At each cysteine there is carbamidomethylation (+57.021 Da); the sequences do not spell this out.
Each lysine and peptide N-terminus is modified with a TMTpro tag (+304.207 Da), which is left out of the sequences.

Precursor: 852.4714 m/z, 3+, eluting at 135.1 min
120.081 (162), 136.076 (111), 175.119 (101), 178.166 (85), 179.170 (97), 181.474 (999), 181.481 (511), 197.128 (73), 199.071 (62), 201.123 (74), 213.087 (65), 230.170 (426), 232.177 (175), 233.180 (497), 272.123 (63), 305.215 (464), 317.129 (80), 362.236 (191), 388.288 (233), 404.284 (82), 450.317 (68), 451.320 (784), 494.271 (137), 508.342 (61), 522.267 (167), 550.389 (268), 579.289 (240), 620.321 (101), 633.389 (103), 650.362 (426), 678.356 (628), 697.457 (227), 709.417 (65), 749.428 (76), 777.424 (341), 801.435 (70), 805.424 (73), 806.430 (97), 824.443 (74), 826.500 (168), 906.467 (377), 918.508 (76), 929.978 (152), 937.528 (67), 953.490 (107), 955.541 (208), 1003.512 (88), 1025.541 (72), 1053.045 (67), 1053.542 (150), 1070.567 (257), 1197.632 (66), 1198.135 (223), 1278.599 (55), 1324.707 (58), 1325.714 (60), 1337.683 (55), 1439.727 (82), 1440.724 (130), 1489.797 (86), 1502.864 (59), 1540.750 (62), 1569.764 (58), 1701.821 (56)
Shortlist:
1. GCGVVEFKDEEFVK: high
PTMs: only the fixed ones | Theoretical neutral mass: 2554.3923 Da | Bond coverage: 13 of 13 | Neutral mass: 2554.392 Da | Order not fixed by the main ion series: none
Ion assignments:
- 451.320: y1
- 550.389: y2
- 697.457: y3
- 826.500: y4
- 955.541: y5
- 1070.567: y6
- 1502.864: y7
- 362.236: b1
- 522.267: b2
- 579.289: b3
- 678.356: b4
- 777.424: b5
- 906.467: b6
- 1053.542: b7
- 929.978: b11 2+
- 1003.512: b12 2+
- 1053.045: b13 2+
- 937.528: y5-H2O
- 494.271: a2
- 650.362: a4
- 749.428: a5
- 1025.541: a7
- 317.129: int. CGV
- 709.417: int. EFK
- 824.443: int. EFKD
- 120.081: immonium F
- 305.215: whole tag

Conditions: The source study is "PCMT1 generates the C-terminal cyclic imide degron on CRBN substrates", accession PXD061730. The study's record names Homo sapiens and Mus musculus. Experimental condition: run type: fraction series; material: hippocampus; tmt channels: wild type and Crbn knockout mice (4 each); fraction: 4. The digesting enzyme was trypsin. The spectra come from Orbitrap Eclipse, and fragmentation was by HCD.